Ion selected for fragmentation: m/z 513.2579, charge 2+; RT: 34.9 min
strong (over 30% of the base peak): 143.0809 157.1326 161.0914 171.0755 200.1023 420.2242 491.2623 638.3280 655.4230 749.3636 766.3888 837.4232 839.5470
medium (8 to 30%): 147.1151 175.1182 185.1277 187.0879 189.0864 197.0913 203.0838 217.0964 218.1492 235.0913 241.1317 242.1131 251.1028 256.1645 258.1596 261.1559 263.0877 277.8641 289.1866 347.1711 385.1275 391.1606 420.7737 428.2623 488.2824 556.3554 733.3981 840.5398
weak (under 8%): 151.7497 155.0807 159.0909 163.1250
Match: STAQFAMAAK, confident, 99%
Modifications: none
Chemical formula: C44H72N12O14S
Precursor error: +0.1 ppm
Intensity explained: 60%
Cleavages seen: 8 of 9
Stretches of unproven order: S1-T2
Matched peaks: 143.0809 is int. AA, 147.1151 is y1, 161.0914 is a2, 171.0755 is b2-H2O, 189.0864 is b2, 200.1023 is int. AQ, 203.0838 is int. AM, 218.1492 is y2, 242.1131 is b3-H2O, 289.1866 is y3, 347.1711 is int. AQF, 420.2242 is y4, 491.2623 is y5, 638.3280 is y6, 749.3636 is y7-NH3, 766.3888 is y7, 837.4232 is y8

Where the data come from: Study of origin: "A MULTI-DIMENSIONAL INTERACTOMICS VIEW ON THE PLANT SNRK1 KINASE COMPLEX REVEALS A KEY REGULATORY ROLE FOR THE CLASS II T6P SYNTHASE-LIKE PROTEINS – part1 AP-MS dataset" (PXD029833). Sample organism: Arabidopsis thaliana. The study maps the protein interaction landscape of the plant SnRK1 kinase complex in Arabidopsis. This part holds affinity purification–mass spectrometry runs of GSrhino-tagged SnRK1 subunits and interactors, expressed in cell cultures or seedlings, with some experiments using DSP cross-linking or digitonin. Digestion of the proteins employed trypsin.